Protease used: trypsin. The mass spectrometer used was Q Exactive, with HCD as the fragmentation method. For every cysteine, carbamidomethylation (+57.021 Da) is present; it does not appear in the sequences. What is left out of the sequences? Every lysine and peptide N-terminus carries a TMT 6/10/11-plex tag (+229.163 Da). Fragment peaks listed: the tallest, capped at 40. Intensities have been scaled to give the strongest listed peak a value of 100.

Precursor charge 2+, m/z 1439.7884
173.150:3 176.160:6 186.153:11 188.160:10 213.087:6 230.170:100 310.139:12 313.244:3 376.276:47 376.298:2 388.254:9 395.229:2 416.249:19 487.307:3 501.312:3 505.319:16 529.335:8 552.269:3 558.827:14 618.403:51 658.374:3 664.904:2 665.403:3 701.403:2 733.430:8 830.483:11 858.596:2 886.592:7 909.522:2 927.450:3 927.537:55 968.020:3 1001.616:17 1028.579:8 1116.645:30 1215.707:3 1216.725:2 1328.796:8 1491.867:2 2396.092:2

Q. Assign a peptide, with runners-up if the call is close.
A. WLKDDVLYETETPPDLEK
Posterior probability: 99%

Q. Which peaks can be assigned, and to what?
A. 230.170 [cleaved tag] | 927.537 [y(6)] | 618.403 [y(3)] | 376.276 [y(1)] | 1116.645 [b(5)] | 416.249 [b(1)] | 1001.616 [b(4)] | 505.319 [y(2)] | 310.139 [internal PPD] | 830.483 [y(5)] | 388.254 [a(1)] | 1328.796 [b(7)] | 733.430 [y(4)] | 529.335 [b(2)] | 1028.579 [y(7)] | 886.592 [b(3)] | 213.087 [internal PD] | 552.269 [internal PPDLE] | 487.307 [y(2)-H2O] | 1215.707 [b(6)] | 968.020 [b(12)-NH3²⁺] | 1491.867 [b(8)] | 701.403 [internal LKDD] | 909.522 [y(6)-H2O] | 858.596 [a(3)]

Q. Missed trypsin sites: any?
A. 1, after K3.